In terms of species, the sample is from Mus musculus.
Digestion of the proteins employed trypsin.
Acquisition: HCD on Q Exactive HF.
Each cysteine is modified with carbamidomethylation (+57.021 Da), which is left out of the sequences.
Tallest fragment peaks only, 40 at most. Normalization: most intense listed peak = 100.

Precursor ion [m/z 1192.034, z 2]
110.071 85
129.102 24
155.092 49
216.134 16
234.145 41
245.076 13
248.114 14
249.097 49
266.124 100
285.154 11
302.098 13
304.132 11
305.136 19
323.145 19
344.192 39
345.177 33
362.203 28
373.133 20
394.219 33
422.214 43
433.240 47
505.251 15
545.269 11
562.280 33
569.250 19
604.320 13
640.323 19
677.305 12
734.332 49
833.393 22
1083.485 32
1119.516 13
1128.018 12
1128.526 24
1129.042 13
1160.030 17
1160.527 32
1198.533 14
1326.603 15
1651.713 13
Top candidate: HQGVM[Oxidation]VGM[Oxidation]GQKDSYVGDEAQSK
Posterior probability: 98%
Mods: oxidation on M5 and oxidation on M8
Elemental formula: C97H155N29O37S2
Monoisotopic mass: 2382.0580 Da
Share of listed intensity explained: 86%
Measured neutral mass: 2382.053 Da
Order taken from the database: H1-Q2, V6-Q10, S13-Y14, S21-K22
Ions assigned: {"234.145": "y2", "362.203": "y3", "433.240": "y4", "562.280": "y5", "677.305": "y6", "734.332": "y7", "833.393": "y8", "1083.485": "y10", "1198.533": "y11", "1326.603": "y12", "266.124": "b2", "323.145": "b3", "422.214": "b4", "569.250": "b5", "129.102": "y1-H2O", "216.134": "y2-H2O", "344.192": "y3-H2O", "345.177": "y3-NH3", "248.114": "b2-H2O", "249.097": "b2-NH3", "305.136": "b3-H2O", "505.251": "b5-CH4SO", "604.320": "b6-CH4SO", "394.219": "a4", "1160.030": "prec-CH4SO 2+", "245.076": "internal DE", "285.154": "internal QGV", "302.098": "internal GDE", "304.132": "internal GVM[Oxidation]", "373.133": "internal GDEA", "110.071": "immonium H", "1160.527": "prec-CH4SO 2+ iso1"}